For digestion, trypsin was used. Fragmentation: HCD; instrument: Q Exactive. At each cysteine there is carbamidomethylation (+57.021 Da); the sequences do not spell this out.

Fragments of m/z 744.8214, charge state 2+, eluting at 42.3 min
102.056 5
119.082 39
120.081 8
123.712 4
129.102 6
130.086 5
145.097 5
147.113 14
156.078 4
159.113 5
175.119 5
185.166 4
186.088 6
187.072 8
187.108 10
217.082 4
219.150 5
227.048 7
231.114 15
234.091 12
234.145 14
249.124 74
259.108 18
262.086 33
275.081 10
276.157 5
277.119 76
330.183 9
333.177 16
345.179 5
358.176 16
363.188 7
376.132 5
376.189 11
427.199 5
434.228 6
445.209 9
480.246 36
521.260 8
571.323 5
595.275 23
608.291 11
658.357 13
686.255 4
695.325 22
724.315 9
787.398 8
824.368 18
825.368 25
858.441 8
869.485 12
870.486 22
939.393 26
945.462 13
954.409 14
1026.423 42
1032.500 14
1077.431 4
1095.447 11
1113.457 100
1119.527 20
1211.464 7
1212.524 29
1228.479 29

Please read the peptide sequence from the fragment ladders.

Precursor (2+) at m/z 744.8214: neutral mass 1487.628 Da.

In the y series, reading runs from the C-terminus and begins at water plus a proton (19.018):
y1 147.113: +128.095 = K
y2 234.145: +87.032 = S
y3 363.188: +129.043 = E
y4 434.228: +71.040 = A
y5 521.260: +87.032 = S
y6 608.291: +87.031 = S
y7 695.325: +87.034 = S
y8 824.368: +129.043 = E
y9 939.393: +115.025 = D
y10 1026.423: +87.030 = S
y11 1113.457: +87.034 = S
y12 1212.524: +99.067 = V
Whole peptide (MH+) minus the last y ion: 276.11 = a gap, perhaps E + F

Beginning at a proton (1.007), read the b ions from the N-terminus:
b2 277.119: +276.112 = a gap, perhaps E + F
b3 376.189: +99.070 = V

Result: <276.112>VSSDESSSAESK, incomplete where a mass is shown.

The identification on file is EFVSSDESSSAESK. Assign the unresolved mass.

The gap of 276.112 is EF, calculated 276.111.
Whole peptide: calculated 1487.626 Da, measured 1487.628.

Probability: 99%
Fragment matches: 147.113 y1, 234.145 y2, 363.188 y3, 434.228 y4, 521.260 y5, 608.291 y6, 695.325 y7, 824.368 y8, 939.393 y9, 1026.423 y10, 1113.457 y11, 1212.524 y12, 277.119 b2, 376.189 b3, 129.102 y1-H2O, 130.086 y1-NH3, 345.179 y3-H2O, 1095.447 y11-H2O, 259.108 b2-H2O, 358.176 b3-H2O, 445.209 b4-H2O, 102.056 a1, 249.124 a2, 159.113 internal VS-CO, 187.108 internal VS, 217.082 internal ES, 120.081 imm. F